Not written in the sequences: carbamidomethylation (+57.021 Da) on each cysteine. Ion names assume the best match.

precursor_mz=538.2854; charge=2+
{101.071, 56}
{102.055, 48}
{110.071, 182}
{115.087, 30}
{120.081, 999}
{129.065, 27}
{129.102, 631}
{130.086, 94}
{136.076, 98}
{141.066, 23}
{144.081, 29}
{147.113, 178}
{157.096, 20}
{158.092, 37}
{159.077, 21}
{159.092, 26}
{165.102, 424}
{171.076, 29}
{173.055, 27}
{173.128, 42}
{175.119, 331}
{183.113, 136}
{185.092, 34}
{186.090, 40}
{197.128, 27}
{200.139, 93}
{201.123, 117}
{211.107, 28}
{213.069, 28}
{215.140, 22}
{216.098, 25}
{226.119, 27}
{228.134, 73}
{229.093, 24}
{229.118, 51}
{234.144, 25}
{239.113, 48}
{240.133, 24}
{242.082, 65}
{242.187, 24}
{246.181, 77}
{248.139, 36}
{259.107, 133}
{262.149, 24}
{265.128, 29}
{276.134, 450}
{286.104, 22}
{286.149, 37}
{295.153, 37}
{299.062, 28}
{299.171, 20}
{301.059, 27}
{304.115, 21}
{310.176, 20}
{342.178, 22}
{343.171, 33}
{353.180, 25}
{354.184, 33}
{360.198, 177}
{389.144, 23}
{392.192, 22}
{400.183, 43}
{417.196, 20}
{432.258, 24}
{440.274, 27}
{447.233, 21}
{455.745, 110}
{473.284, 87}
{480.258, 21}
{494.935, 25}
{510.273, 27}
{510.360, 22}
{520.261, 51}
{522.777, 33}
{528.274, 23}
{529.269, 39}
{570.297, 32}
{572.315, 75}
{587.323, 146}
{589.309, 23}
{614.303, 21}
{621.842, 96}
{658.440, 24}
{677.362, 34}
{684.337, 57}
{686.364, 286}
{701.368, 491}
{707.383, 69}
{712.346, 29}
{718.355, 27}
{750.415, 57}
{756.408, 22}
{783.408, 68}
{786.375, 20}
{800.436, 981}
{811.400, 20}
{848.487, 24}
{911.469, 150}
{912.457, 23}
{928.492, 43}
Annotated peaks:
- y1, 175.119
- y3, 360.198
- y4, 473.284
- y5, 587.323
- y6, 701.368
- y7, 800.436
- y8, 928.492
- b2, 276.134
- y1-NH3, 158.092
- y2-NH3, 286.149
- y3-NH3, 343.171
- y5-NH3, 570.297
- y6-NH3, 684.337
- y7-NH3, 783.408
- y8-NH3, 911.469
- b2-NH3, 259.107
- a2, 248.139
- int QV-CO, 200.139
- int QV, 228.134
- int NN, 229.093
- int LGQ, 299.171
- int QVN, 342.178
- Imm-Q, 101.071
- Imm-F, 120.081
Assignment: FQVNNLGQR
Match probability: 0.99
Molecular formula: C46H74N16O14; Monoisotopic mass: 1074.5570 Da; Intensity explained: 51%; Bond coverage: 7 of 8; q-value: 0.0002; From protein: Integrin alpha-X (Itgax, Q9QXH4); Precursor neutral mass: 1074.556 Da; Residues the ladder does not order: G7-Q8

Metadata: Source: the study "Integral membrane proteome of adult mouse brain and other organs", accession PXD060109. Sample origin: Mus musculus. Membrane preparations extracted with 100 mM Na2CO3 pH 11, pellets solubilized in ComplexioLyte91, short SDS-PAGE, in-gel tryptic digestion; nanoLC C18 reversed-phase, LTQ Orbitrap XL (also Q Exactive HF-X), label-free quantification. The enzyme used for digestion was trypsin.